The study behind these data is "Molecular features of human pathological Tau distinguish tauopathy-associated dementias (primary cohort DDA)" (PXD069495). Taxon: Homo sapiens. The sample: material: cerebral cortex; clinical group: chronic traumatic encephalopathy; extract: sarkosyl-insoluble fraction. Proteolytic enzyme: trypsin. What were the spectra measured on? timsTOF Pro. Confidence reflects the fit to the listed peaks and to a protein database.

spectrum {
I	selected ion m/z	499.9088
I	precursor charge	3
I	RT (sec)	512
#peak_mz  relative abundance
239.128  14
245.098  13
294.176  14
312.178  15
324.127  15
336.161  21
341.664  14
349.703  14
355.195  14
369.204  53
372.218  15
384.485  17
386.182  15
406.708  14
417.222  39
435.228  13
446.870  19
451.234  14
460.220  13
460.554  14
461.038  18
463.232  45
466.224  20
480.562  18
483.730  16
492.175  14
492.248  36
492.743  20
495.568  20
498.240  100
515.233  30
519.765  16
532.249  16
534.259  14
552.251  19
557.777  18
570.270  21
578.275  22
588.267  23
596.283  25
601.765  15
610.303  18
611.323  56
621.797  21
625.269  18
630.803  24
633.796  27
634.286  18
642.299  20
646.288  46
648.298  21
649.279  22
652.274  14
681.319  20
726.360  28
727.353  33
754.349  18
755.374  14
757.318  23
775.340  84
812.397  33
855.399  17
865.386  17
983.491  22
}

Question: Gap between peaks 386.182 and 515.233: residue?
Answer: With a residue mass of 129.043, glutamate (E) matches the gap of 129.051.

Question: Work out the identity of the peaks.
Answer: 312.178 = y2 +HR; 369.204 = y3 +G; 498.240 = y4 +E; 611.323 = y5 +L; 726.360 = y6 +D; 855.399 = y7 +E; 983.491 = y8 +K; 492.248 = y8^2; 466.224 = y11^3 +HFE; 386.182 = b3 +THF; 515.233 = b4 +E; 483.730 = y8-NH3^2; 621.797 = y10-NH3^2; 754.349 = b6-H2O; 324.127 = int(EGH); 534.259 = int(FEKE)

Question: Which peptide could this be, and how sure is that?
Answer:
#1 THFEKEDLEGHR [near certain, 98%]